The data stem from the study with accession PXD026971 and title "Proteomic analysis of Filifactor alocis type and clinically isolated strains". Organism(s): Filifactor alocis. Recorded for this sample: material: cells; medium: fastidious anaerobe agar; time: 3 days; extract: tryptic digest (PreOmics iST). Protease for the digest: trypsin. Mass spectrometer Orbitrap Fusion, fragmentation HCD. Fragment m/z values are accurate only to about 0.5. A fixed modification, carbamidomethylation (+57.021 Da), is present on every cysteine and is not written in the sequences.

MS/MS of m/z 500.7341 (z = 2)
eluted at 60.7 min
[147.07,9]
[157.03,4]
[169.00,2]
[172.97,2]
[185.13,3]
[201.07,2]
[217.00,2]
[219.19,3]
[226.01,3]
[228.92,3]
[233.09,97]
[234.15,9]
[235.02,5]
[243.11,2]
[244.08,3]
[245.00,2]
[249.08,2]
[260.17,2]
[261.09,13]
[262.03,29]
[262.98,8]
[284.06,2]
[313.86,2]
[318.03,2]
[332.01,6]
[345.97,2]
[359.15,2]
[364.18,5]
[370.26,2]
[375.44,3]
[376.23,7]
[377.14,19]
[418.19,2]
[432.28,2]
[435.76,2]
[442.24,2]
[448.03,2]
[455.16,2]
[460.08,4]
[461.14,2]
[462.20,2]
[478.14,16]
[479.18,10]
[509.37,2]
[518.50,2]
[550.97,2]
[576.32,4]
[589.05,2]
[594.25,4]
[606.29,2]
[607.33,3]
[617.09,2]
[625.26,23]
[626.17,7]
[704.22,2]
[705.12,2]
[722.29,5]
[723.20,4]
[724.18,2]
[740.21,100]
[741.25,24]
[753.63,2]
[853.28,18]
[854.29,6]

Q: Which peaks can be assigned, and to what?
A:
y1 147.07
a2 233.09
b2-H2O 243.11
b2 261.09
y2 262.03
b3 376.23
y3 377.14
y4-H2O 460.08
y4 478.14
y5 625.26
y5 iso1 626.17
y6 740.21
y6 iso1 741.25
y7 853.28
b7 854.29

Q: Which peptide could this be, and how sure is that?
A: FIDFTDDK (prob. 99%)

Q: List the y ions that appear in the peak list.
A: y1, y2, y3, y4, y5, y6 and y7.

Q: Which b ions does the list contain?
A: b2, b3 and b7.